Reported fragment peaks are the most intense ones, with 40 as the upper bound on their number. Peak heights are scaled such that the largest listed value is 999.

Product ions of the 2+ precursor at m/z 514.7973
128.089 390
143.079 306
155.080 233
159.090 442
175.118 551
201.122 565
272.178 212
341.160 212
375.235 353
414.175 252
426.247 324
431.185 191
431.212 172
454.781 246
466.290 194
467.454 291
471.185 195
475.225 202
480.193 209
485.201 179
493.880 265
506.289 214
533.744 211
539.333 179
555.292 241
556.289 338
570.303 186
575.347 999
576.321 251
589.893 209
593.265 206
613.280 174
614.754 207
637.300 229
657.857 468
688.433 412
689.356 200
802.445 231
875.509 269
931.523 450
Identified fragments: {"b2": 155.080, "Imm-W": 159.090, "y1": 175.118, "b3": 341.160, "y3": 375.235, "p-NH3++": 506.289, "b5": 555.292, "y5": 575.347, "y6": 688.433, "y8": 931.523}
Rank 1: PGWLTVSLR (confidence 99%)
Modified residues: none
Calculated mass: 1027.5815 Da
Mass error: -1.4 ppm
Intensity explained: 35%
Bond coverage: 7 of 8
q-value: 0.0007
Source protein: Delta(24)-sterol reductase (DHCR24, Q15392)
Protein positions: 95-103
Protein's organism: Homo sapiens
Neutral mass: 1027.580 Da
Residues whose order the peaks leave open: S7-L8

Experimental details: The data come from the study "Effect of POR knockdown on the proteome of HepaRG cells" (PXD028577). The sample under study is from Homo sapiens. Sample conditions: strain: HepaRG; material: differentiated HepaRG cells; genotype: vector control. Protein cleavage by trypsin. Spectrometer: 6550 iFunnel Q-TOF LC/MS.